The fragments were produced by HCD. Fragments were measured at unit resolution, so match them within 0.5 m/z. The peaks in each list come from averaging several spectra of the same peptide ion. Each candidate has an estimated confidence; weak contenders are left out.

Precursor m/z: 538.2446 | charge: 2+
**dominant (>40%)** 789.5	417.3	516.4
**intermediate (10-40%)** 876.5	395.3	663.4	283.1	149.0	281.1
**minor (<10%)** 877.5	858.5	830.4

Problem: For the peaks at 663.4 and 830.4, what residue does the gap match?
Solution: Observed 167.0, residue mass 167.0, matched to serine (S) with phosphorylation.

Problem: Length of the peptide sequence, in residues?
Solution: A total of 9 residues.

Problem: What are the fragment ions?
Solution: {"y3 +LER": 417.3, "y4 +V": 516.4, "y5 +F": 663.4, "y6 +S[+79.9663]": 830.4, "y7-H3PO4": 789.5, "y7-H3PO4++": 395.3, "y8-H3PO4": 876.5, "y8-H3PO4 isotope": 877.5}

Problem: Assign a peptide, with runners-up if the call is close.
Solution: TSGS[+79.9663]FVLER
P(correct): 95%

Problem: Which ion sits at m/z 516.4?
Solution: The peak at m/z 516.4 comes from y4, that is, the last 4 residues (VLER), charge 1+.

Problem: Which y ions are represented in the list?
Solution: y3, y4, y5 and y6.